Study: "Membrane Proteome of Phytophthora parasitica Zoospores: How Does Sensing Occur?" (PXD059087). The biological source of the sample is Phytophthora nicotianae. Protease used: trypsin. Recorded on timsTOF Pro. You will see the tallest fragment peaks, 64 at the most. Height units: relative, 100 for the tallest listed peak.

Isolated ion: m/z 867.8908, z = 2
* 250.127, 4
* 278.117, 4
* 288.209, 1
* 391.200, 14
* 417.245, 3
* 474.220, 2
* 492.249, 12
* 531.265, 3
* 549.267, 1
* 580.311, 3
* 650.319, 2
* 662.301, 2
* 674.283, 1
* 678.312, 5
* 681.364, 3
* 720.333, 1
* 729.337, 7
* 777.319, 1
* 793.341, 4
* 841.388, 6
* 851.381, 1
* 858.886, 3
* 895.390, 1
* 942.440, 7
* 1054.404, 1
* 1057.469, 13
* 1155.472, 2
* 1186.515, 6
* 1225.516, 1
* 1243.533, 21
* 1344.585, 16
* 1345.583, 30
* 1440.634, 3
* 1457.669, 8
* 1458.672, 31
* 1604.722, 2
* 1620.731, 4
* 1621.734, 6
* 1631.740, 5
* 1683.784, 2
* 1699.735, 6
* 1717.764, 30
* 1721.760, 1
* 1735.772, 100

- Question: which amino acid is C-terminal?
  That is arginine (R).

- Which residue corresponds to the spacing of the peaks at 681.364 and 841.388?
  Gap: 160.024 | Match: cysteine (C) with carbamidomethylation | Residue mass: 160.031

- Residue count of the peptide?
  The peptide has 14 residues.

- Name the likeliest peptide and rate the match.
  NYLTGEDTC(cam)TYEIR (confident, 99%)

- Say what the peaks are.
  288.209 = y2 +IR, 417.245 = y3 +E, 580.311 = y4 +Y, 681.364 = y5 +T, 841.388 = y6 +C(cam), 942.440 = y7 +T, 1057.469 = y8 +D, 1186.515 = y9 +E, 1243.533 = y10 +G, 1344.585 = y11 +T, 1457.669 = y12 +L, 729.337 = y12++, 1620.731 = y13 +Y, 278.117 = b2 +NY, 391.200 = b3 +L, 492.249 = b4 +T, 549.267 = b5 +G, 678.312 = b6 +E, 793.341 = b7 +D, 1155.472 = b10 +TC(cam)T, 1225.516 = y10-H2O, 1440.634 = y12-NH3, 720.333 = y12-H2O++, 531.265 = b5-H2O, 650.319 = a6, 858.886 = precursor-H2O++, 1621.734 = y13 isotope

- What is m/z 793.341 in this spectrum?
  The ion b7 accounts for m/z 793.341: the first 7 residues (NYLTGED), charge 1+.

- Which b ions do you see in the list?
  b2, b3, b4, b5, b6, b7 and b10.

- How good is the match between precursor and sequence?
  Using the theoretical m/z of 867.8856, one obtains an error of +6.0 ppm.